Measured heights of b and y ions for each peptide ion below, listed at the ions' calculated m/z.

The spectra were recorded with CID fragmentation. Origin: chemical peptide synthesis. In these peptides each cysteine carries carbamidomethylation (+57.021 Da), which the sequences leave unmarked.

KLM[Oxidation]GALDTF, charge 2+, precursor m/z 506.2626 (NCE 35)
166.086; 353 y1+ | 267.134; 294 y2+ | 382.161; 177 y3+ | 389.222; 206 b3+
423.723; 588 b8++ | 495.245; 177 y4+ | 517.280; 323 b5+ | 623.304; 177 y6+
630.364; 441 b6+ | 745.391; 412 b7+ | 770.339; 59 y7+ | 846.439; 1000 b8+

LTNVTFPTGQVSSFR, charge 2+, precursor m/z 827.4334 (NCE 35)
329.182; 10 b3+ | 409.219; 30 y3+ | 428.250; 70 b4+ | 496.251; 70 y4+
529.298; 50 b5+ | 563.288; 30 y10++ | 595.320; 50 y5+ | 613.812; 20 y11++
676.366; 290 b6+ | 720.367; 100 y13++ | 723.378; 10 y6+ | 770.891; 10 y14++
773.419; 20 b7+ | 780.400; 60 y7+ | 874.467; 10 b8+ | 881.448; 20 y8+
931.488; 10 b9+ | 978.500; 1000 y9+ | 1125.569; 330 y10+ | 1158.615; 40 b11+
1226.616; 260 y11+ | 1245.647; 20 b12+ | 1325.685; 20 y12+

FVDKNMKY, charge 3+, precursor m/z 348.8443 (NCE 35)
182.081; 80 y1+ | 247.144; 100 b2+ | 278.133; 20 y4++ | 310.176; 20 y2+
342.181; 80 y5++ | 399.694; 1000 y6++ | 432.226; 40 b7++ | 441.217; 140 y3+
449.229; 350 y7++ | 490.266; 10 b4+ | 555.260; 20 y4+

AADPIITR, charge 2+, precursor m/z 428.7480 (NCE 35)
143.081; 200 b2+ | 175.119; 50 y1+ | 251.671; 10 y4++ | 258.108; 550 b3+
276.167; 100 y2+ | 300.197; 500 y5++ | 355.161; 90 b4+ | 357.711; 840 y6++
389.251; 100 y3+ | 393.229; 30 y7++ | 468.245; 50 b5+ | 502.335; 50 y4+
581.329; 80 b6+ | 599.388; 1000 y5+ | 682.377; 20 b7+ | 714.414; 640 y6+
785.452; 20 y7+

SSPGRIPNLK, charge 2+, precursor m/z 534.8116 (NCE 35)
260.197; 70 y2+ | 348.195; 30 b7++ | 374.240; 30 y3+ | 405.217; 10 b8++
447.780; 10 y8++ | 461.759; 80 b9++ | 471.293; 650 y4+ | 485.247; 140 b5+
491.296; 10 y9++ | 598.331; 1000 b6+ | 695.383; 20 b7+ | 809.426; 290 b8+
894.552; 60 y8+ | 922.510; 240 b9+

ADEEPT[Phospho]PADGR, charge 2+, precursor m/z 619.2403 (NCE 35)
187.071; 30 b2+ | 232.140; 70 y2+ | 316.114; 70 b3+ | 347.167; 40 y3+
348.639; 50 y6++ | 397.166; 180 y7++ | 418.204; 20 y4+ | 445.157; 340 b4+
461.687; 30 y8++ | 515.257; 160 y5+ | 526.208; 70 y9++ | 542.209; 30 b5+
583.722; 40 y10++ | 696.271; 70 y6+ | 723.223; 20 b6+ | 793.324; 1000 y7+
891.313; 20 b8+ | 922.367; 30 y8+ | 1006.340; 60 b9+ | 1063.362; 10 b10+

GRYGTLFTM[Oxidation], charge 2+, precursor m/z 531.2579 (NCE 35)
166.053; 182 y1+ | 214.130; 55 b2+ | 267.101; 691 y2+ | 268.135; 55 b5++
377.193; 36 b3+ | 414.169; 509 y3+ | 434.215; 36 b4+ | 448.735; 36 b8++
628.301; 18 y5+ | 648.346; 600 b6+ | 685.323; 18 y6+ | 795.415; 1000 b7+
848.386; 109 y7+ | 896.462; 563 b8+

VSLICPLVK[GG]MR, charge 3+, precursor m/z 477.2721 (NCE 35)
175.119; 100 y1+ | 187.108; 110 b2+ | 274.652; 30 y3++ | 300.192; 20 b3+
306.159; 90 y2+ | 324.187; 60 y4++ | 413.276; 40 b4+ | 429.255; 150 y6++
509.270; 360 y7++ | 548.297; 250 y3+ | 562.828; 20 b9++ | 565.812; 230 y8++
573.307; 60 b5+ | 622.354; 1000 y9++ | 647.366; 180 y4+ | 665.870; 330 y10++
670.359; 110 b6+ | 760.450; 10 y5+ | 783.443; 110 b7+ | 857.503; 120 y6+
882.512; 10 b8+ | 1017.533; 20 y7+

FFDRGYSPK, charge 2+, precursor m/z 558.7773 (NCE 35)
244.166; 443 y2+ | 295.144; 71 b2+ | 331.198; 114 y3+ | 354.195; 257 y6++
410.171; 86 b3+ | 411.709; 43 y7++ | 437.198; 29 b7++ | 485.725; 143 b8++
494.261; 100 y4+ | 551.282; 143 y5+ | 566.272; 43 b4+ | 623.294; 29 b5+
707.383; 186 y6+ | 786.357; 314 b6+ | 822.410; 157 y7+ | 873.389; 1000 b7+
969.479; 71 y8+ | 970.442; 171 b8+